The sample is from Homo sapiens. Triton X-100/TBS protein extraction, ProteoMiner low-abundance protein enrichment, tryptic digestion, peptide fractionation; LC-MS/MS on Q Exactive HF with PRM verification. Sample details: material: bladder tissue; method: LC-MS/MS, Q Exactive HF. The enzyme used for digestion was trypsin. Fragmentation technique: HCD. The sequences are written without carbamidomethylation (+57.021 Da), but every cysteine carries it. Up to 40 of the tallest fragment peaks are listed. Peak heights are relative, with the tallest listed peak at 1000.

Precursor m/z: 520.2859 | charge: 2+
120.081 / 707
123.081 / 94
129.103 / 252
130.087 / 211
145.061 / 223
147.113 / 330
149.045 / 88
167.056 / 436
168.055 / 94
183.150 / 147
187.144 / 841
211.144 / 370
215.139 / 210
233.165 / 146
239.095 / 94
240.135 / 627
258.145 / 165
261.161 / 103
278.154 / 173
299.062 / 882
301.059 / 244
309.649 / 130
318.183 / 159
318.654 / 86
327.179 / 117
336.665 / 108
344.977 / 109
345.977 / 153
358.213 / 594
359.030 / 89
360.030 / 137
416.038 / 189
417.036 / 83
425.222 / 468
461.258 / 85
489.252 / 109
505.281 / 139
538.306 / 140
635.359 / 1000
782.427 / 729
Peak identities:
147.113 → y_1
278.154 → y_2
425.222 → y_3
538.306 → y_4
635.359 → y_5
318.183 → y_5++
782.427 → y_6
145.061 → b_1
258.145 → b_2
129.103 → y_1-H2O
130.087 → y_1-NH3
240.135 → b_2-H2O
183.150 → internal PL-CO
211.144 → internal PL
233.165 → internal IF-CO
261.161 → internal IF
358.213 → internal IFP
489.252 → internal PLFM
505.281 → internal FPLF
120.081 → F immonium
Best match: [+43.0058]-TIFPLFMK [0.99]
Chemical formula: C51H78N10O11S
Protein match: Beta-catenin-like protein 1 (CTNNBL1, Q8WYA6)